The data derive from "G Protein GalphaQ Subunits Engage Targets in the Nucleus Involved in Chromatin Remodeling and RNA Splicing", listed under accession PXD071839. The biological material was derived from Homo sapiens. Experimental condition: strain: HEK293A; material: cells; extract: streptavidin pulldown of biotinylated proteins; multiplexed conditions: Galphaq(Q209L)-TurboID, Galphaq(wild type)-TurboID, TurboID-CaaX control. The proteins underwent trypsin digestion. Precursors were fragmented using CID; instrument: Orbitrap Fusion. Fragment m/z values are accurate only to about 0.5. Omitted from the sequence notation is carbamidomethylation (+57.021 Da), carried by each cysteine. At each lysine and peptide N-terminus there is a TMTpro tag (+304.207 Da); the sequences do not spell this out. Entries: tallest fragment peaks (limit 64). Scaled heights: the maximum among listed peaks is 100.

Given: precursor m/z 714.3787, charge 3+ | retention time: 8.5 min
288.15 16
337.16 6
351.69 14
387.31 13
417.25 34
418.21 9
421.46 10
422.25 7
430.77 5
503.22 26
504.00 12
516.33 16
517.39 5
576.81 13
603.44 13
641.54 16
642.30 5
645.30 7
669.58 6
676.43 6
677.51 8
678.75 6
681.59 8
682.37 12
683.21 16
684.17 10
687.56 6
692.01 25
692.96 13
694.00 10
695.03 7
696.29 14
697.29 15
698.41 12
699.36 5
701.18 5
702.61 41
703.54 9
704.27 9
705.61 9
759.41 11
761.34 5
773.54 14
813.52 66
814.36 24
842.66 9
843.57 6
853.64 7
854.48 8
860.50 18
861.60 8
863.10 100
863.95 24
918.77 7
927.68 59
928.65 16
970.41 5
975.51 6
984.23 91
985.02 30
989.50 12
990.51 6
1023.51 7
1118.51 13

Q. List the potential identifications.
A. AQVVASYEETNEVEIR
Probability correct: 99%

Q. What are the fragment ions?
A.
ion	m/z
y(2)	288.15
y(3)	417.25
y(4)	516.33
y(5)	645.30
y(6)	759.41
y(8)	989.50
y(9)	1118.51
b(3)	603.44
b(4)	702.61
b(5)	773.54
b(7)	1023.51
b(8)^2	576.81
b(10)^2	692.01
b(12)^2	813.52
b(13)^2	863.10
b(14)^2	927.68
b(15)^2	984.23
b(9)^2 or y(10)^2	641.54
y(7) or b(6)	860.50
y(3) isotope	418.21
y(4) isotope	517.39
b(4) isotope	703.54
y(8) isotope	990.51

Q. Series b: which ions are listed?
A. b3, b4, b5, b7, b8, b10, b12, b13, b14 and b15.

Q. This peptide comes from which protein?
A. A-kinase anchor protein 1, mitochondrial (AKAP1, Q92667), residues 777 to 792.